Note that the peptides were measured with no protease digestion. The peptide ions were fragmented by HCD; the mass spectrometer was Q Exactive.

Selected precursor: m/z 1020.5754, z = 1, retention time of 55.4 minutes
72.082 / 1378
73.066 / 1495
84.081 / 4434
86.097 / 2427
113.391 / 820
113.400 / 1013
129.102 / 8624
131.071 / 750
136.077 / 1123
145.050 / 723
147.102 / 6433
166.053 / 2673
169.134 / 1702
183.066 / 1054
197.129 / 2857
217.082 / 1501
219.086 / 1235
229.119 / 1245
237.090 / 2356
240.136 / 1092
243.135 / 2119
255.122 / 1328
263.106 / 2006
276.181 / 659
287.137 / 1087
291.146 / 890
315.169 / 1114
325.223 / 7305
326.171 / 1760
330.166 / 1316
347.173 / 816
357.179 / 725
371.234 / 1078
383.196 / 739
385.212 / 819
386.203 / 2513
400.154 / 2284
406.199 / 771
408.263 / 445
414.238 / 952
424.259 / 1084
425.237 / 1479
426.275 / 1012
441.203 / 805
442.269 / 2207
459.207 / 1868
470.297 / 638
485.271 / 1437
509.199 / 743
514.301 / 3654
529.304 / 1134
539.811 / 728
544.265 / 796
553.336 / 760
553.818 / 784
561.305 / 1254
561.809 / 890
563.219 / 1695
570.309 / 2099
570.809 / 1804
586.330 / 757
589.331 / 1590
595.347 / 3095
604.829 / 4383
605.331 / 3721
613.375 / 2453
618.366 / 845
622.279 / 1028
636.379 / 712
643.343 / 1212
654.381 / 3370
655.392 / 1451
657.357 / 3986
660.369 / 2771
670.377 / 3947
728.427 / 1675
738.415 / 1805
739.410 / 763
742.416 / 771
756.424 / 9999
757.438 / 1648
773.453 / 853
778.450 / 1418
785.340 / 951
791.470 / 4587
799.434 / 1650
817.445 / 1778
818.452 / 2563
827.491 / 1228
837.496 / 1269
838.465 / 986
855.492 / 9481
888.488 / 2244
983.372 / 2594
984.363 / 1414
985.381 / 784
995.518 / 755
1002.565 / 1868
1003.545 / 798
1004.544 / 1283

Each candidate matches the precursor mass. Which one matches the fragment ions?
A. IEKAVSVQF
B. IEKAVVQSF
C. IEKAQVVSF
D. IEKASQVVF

Pick D, IEKASQVVF. b and y ion matches: 5 for A, 5 for B, 5 for C and 8 for D.

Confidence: 0.99
Peak identities: immonium V 72.08; immonium K-NH3 84.08; immonium L/I 86.10; b2 243.14; internal ASQ 287.14; internal SQV 315.17; b3 371.23; internal ASQV 386.20; internal SQVV 414.24; b4-H2O 424.26; b4-NH3 425.24; b4 442.27; b5 529.30; y5-H2O 561.31; b6 657.36; b7-H2O 738.42; b7-NH3 739.41; b7 756.42; y7 778.45; b8-H2O 837.50; b8-NH3 838.47; b8 855.49; prec-H2O 1002.57; prec-NH3 1003.55
Further peaks fit a co-eluting peptide: SEIEYYAM[Oxidation], charge 1, m/z 1021.42; its peaks: y1 166.05; b2 217.08; y2 237.09; b3 330.17; y3 400.15; b4 459.21; y4 563.22; b5 622.28; b6 785.34